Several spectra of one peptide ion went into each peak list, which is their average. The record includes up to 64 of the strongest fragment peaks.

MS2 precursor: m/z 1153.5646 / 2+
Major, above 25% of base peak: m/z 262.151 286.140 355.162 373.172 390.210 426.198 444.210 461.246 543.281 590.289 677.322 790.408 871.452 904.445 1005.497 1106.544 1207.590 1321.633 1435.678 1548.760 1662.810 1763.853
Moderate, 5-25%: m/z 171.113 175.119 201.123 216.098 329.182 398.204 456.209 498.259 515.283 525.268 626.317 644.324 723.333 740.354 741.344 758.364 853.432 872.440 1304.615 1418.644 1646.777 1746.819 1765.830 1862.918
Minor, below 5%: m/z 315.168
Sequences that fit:
1) (cam)-LDSAVTNLNNTTTNLSEAQSR: moderate
2) LD(cam)SAVTNLNNTTTNLSEAQSR: very low
The peaks do not settle the modification site.
Protein: Flagellin (fliC, P04949); Position in protein: 435-455
Peak identities (first sequence): b4-H2O+ (426.198); y6+ (677.322); b2+ (286.140); y4+ (461.246); y13+ (1435.678); b4+ (444.210); y16+ (1763.853); b3+ (373.172); b3-H2O+ (355.162); y10+ (1106.544); y9+ (1005.497); y8+ (904.445); y2+ (262.151); y12+ (1321.633); y11+ (1207.590); y3+ (390.210); b5+ (543.281); y7+ (790.408); y5+ (590.289); y14+ (1548.760); y15+ (1662.810); b8+ (871.452); y1+ (175.119); b6-H2O+ (626.317); a5+ (515.283); y16-NH3+ (1746.819); y13-NH3+ (1418.644); int. TN (216.098); y12-NH3+ (1304.615); b6+ (644.324); y17+ (1862.918); b5-H2O+ (525.268); b7-H2O+ (740.354); int. TNL (329.182); b7-NH3+ (741.344); b7+ (758.364); int. VT (201.123); b1+ (171.113); int. VTN (315.168)

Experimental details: Derived from Escherichia coli. MS2 fragmentation method: HCD.